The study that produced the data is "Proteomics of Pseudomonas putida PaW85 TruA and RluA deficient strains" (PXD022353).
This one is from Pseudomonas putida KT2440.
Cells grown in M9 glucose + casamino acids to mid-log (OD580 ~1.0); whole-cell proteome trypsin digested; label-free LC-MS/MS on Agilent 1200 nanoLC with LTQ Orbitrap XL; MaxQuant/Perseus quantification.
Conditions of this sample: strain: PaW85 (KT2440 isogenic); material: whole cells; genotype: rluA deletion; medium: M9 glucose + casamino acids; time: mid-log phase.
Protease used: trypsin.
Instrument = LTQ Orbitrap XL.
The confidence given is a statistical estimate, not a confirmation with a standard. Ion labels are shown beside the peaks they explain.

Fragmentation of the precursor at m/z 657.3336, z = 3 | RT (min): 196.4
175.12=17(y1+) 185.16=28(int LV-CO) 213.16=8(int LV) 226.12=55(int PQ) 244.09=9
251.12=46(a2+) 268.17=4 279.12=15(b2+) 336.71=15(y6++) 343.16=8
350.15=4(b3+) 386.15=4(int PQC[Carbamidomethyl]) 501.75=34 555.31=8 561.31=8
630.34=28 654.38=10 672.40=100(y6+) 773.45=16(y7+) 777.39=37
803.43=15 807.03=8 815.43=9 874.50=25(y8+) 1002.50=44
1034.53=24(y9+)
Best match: MFATLFPQC[Carbamidomethyl]TTPTLVSR
How sure: secure, 99%
Formula: C88H140N22O25S2 | Theoretical neutral mass: 1968.9801 Da | Precursor error: -0.6 ppm | Bond coverage: 7 of 16 | Source protein: Glutathione synthetase (gshB, Q88D35) | Taxon: Pseudomonas putida | Measured neutral mass: 1968.979 Da | Order not fixed by the main ion series: M1-F2, T4-Q8, P12-S16